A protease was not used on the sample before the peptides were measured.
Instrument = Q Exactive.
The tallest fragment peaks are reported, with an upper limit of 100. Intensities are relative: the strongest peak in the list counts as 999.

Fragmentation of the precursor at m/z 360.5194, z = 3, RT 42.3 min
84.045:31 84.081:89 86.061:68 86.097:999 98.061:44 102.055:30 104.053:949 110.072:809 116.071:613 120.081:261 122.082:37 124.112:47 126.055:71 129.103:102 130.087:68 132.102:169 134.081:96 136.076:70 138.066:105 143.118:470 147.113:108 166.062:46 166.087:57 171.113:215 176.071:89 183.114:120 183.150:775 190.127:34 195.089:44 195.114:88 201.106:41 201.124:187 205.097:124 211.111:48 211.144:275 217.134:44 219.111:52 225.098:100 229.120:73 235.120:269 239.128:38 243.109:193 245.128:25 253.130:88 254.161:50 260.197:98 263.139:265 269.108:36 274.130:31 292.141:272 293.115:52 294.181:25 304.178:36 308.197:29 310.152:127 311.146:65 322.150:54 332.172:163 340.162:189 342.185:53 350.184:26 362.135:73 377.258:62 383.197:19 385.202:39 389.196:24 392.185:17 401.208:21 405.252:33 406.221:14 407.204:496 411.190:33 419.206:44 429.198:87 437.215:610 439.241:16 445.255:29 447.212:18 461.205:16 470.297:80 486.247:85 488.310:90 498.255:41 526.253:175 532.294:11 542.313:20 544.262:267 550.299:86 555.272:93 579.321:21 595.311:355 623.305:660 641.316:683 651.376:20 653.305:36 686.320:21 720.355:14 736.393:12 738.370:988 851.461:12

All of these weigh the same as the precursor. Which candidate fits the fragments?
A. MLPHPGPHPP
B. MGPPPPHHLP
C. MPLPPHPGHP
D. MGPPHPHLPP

C fits best.

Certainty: high
Annotated peaks:
mz,ion
86.097,imm L/I
98.061,y1-H2O
104.053,imm M
110.072,imm H
116.071,y1
183.150,PL-CO internal
195.089,GH internal
195.114,PP internal
201.106,a2
211.144,PL internal
235.120,y2-H2O
253.130,y2
292.141,y3-H2O
308.197,PLP internal
310.152,y3
332.172,PPH internal
342.185,b3
389.196,y4-H2O
405.252,PLPP internal
407.204,y4
429.198,HPGH internal
439.241,b4
445.255,LPPH internal
486.247,PPHPG internal
526.253,PHPGH internal
542.313,PLPPH internal
544.262,y5
623.305,PPHPGH internal
641.316,y6
738.370,y7
851.461,y8